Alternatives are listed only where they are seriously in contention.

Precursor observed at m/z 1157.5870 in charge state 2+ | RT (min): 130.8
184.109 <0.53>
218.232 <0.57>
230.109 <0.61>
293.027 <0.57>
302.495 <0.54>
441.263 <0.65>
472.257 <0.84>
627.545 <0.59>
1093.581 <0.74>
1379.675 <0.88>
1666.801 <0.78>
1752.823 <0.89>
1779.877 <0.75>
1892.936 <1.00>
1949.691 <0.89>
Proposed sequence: SRLDGFPEEFSISSNIIQFK
Confidence in the match: 60%
Alternatives: something unlisted, probability 40%
Measured neutral mass: 2313.159 Da
Peak annotations: 472.26 [b4] | 1666.80 [b15] | 1779.88 [b16] | 1892.94 [b17]

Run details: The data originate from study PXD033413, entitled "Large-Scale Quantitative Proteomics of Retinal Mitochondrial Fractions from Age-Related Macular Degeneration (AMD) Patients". Species: Homo sapiens. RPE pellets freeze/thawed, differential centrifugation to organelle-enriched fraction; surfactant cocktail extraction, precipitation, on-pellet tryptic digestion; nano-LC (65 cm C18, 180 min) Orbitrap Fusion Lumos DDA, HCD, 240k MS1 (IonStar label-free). Sample conditions: material: retinal pigment epithelium, organelle-enriched fraction; clinical group: no AMD (Minnesota Grading System stage 1). Digestion protease: trypsin. MS used: Orbitrap Fusion Lumos.